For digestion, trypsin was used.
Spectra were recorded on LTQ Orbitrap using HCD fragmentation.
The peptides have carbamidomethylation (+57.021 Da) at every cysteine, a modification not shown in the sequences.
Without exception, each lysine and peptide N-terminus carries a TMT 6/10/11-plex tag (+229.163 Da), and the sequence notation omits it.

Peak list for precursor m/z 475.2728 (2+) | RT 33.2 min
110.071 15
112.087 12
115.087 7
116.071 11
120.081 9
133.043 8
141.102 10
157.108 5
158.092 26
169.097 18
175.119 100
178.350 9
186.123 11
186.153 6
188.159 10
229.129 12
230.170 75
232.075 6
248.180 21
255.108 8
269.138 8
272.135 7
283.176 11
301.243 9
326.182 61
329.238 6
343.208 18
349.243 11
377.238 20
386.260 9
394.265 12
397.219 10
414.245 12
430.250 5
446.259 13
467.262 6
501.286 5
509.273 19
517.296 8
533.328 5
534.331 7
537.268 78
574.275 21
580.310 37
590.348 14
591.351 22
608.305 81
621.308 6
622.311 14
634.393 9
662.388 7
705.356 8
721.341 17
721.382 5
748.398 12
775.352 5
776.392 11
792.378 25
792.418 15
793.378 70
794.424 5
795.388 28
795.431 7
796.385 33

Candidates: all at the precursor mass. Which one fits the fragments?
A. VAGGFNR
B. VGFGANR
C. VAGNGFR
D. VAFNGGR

Candidate B.

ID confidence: 0.95
Peak labels: 175.119 [y1], 621.308 [y6], 329.238 [b1], 386.260 [b2], 533.328 [b3], 590.348 [b4], 157.108 [y1-H2O], 158.092 [y1-NH3], 272.135 [y2-NH3], 301.243 [a1], 112.087 [imm R-NH3], 120.081 [imm F], 230.170 [tag ion]